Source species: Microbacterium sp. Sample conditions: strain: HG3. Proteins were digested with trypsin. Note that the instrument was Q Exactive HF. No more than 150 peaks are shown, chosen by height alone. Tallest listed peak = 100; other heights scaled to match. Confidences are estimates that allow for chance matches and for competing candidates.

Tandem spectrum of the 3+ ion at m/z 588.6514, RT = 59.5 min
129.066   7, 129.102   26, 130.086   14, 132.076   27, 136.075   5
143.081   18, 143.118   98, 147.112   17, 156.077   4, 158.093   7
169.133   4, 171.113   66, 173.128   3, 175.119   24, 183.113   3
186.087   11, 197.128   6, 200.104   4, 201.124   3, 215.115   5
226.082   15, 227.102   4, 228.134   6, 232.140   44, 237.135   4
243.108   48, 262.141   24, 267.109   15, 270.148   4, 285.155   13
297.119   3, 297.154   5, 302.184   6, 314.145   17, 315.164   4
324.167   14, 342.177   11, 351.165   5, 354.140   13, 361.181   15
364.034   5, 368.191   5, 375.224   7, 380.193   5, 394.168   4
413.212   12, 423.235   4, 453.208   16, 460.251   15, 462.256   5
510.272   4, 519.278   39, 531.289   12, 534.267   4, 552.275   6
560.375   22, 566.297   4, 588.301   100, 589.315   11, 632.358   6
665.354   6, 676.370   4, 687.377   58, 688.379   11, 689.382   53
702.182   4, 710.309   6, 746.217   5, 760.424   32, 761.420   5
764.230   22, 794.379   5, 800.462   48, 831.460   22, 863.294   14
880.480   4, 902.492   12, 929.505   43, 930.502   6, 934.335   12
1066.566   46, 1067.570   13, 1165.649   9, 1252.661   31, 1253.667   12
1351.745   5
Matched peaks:
mz,ion
175.119,y1
232.140,y2
361.181,y3
460.251,y4
531.289,y5
687.377,y7
800.462,y8
929.505,y9
1066.566,y10
1252.661,y12
1351.745,y13
676.370,y13++
171.113,b2
285.155,b3
413.212,b4
158.093,y1-NH3
215.115,y2-NH3
143.118,a2
129.066,internal-GA
186.087,internal-AN
228.134,internal-QV
237.135,internal-VH
243.108,internal-NQ
267.109,internal-HE
297.154,internal-QVS-H2O
314.145,internal-ANQ
315.164,internal-QVS
324.167,internal-SVH
342.177,internal-NQV
380.193,internal-HEI
423.235,internal-VSVH
453.208,internal-SVHE
688.379,y7 isotope
930.502,y9 isotope
1067.570,y10 isotope
1253.667,y12 isotope
Best hit: VANQVSVHEIVGAVEGR (confidence 0.99)
Mods: none; Calculated monoisotopic mass: 1762.9326 Da; Mass error: -0.1 ppm; Share of listed intensity explained: 54%; Bonds covered: 13 of 16; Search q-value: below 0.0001; Observed mass: 1762.932 Da; Order taken from the database: V1-A2, S6-V7, V11-G12